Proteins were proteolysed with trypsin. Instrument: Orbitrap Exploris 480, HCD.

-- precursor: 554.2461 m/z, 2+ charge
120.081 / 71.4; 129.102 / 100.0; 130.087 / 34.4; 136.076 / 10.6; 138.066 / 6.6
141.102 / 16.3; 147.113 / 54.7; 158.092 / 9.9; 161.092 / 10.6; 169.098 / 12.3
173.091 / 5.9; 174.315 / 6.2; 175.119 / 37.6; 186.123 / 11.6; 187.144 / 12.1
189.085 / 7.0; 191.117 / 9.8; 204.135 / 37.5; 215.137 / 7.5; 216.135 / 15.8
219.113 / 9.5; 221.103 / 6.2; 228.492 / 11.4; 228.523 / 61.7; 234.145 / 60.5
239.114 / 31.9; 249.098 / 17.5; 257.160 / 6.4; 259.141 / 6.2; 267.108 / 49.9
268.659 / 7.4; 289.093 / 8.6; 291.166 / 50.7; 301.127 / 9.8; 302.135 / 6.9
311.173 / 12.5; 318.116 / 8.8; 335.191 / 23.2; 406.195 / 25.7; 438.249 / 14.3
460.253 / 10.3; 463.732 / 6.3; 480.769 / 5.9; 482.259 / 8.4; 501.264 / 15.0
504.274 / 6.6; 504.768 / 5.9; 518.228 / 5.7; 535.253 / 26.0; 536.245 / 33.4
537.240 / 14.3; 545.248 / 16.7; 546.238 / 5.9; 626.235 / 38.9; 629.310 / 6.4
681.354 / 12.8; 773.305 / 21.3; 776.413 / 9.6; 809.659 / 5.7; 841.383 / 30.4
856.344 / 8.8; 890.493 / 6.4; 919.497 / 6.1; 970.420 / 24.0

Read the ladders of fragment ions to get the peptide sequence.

The neutral mass of the precursor (m/z 554.2461, 2+) is 1106.478 Da.

y series, read from the C-terminus, starting from water plus a proton (19.018):
y1 147.113: +128.095 = K
y2 234.145: +87.032 = S
y3 335.191: +101.046 = T
y4 482.259: +147.068 = F
y 681.354: +199.095 = possibly A + Q (order not shown)
y 841.383: +160.029 = C(+57.02)
y 970.420: +129.037 = E
Gap from the last y ion to MH+: 137.06 = H

Starting from a proton (1.007), the b series reads from the N-terminus:
b2 267.108: +266.101 = possibly E + H (order not shown)
b 626.235: +359.127 = an unassigned stretch
b 773.305: +147.070 = F
End of the b ladder to MH+ - H2O: 316.17 = an unassigned stretch

Partial sequence: HEC[Carbamidomethyl](199.095 Da)FTSK.

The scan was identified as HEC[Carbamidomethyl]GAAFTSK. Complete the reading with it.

- GAA: calculated 199.096, observed 199.095
Calculated mass 1106.481 Da; observed 1106.478 Da.

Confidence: very strong
Matched peaks:
y1 147.113
y2 234.145
y3 335.191
y4 482.259
y7 681.354
y8 841.383
y9 970.420
b2 267.108
b6 626.235
b7 773.305
y1-H2O 129.102
y1-NH3 130.087
y2-H2O 216.135
b2-H2O 249.098
b8-H2O 856.344
a2 239.114
precursor-H2O^2+ 545.248
internal-TS-CO 161.092
internal-TS 189.085
internal-AF-CO 191.117
internal-AF 219.113
immonium F 120.081